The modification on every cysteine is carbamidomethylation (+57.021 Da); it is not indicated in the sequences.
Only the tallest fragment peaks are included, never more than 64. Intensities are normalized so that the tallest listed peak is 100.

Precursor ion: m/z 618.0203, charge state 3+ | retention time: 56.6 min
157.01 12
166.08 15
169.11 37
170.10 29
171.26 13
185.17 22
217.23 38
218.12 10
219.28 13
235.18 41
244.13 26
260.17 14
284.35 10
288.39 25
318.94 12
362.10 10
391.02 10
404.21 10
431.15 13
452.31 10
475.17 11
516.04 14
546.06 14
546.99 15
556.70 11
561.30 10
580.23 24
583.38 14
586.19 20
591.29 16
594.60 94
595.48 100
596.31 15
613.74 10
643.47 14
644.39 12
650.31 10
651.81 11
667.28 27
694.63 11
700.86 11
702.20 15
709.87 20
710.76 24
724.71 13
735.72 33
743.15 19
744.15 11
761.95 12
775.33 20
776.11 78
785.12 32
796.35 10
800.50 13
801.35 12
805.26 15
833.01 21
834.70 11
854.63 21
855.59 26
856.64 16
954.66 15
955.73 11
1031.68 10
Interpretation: LAVVHNGIIENFRELK
Reliability: 90%
Modifications: none
Calculated monoisotopic mass: 1851.0367 Da
Precursor error: +1.3 ppm
Share of listed intensity explained: 16%
Bond coverage: 4 of 15
Protein match: Glutamine--fructose-6-phosphate aminotransferase [isomerizing] (glmS, A0AAX3WDS7)
Residues: 93-108
Precursor neutral mass: 1851.039 Da
Order not fixed by the main ion series: L1-A2, H5-E14, L15-K16
Ions assigned: 776.11 = y13-H2O++ | 735.72 = y12++ | 785.12 = y13++ | 185.17 = b2 | 260.17 = y2 | 834.70 = y14++ | 284.35 = b3

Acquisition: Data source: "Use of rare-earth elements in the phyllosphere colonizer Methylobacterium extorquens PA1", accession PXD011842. Organism of origin: Methylorubrum extorquens PA1. The sample: strain: PA1; material: bacterial cells. Protein cleavage by trypsin. Instrument: Orbitrap Fusion (fragmentation by HCD). Fragments were measured at unit resolution, so match them within 0.5 m/z.